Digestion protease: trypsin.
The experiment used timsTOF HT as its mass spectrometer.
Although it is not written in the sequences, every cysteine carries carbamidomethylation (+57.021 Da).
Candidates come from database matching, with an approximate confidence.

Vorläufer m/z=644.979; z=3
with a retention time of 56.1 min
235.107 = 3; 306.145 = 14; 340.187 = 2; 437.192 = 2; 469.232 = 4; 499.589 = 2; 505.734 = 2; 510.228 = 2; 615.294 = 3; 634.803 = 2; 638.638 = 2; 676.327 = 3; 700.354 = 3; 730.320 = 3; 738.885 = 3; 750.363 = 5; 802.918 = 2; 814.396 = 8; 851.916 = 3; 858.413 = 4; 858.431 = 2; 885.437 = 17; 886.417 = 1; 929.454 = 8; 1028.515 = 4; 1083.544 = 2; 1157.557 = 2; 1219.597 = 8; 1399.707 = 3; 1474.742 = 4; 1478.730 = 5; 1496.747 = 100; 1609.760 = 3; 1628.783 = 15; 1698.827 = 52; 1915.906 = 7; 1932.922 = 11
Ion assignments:
235.107 b2
306.145 b3
340.187 internal-PIE
437.192 b4
469.232 y4-NH3
615.294 y5
634.803 y11-H2O 2+
700.354 y12 2+
730.320 y6
814.396 y14 2+
858.413 y7
885.437 y16 2+
929.454 y8
1028.515 y9
1157.557 y10
1399.707 y12
1478.730 y13-H2O
1496.747 y13
1609.760 y14-H2O
1698.827 y15
1932.922 prec
Assignment: YAAMPIEEVAKDEHAMK - confident
Mods: none | Formula: C84H133N21O27S2 | Calculated monoisotopic mass: 1931.9121 Da | Intensity explained: 80% | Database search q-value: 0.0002 | Stretches of unproven order: I6-E7, E13-K17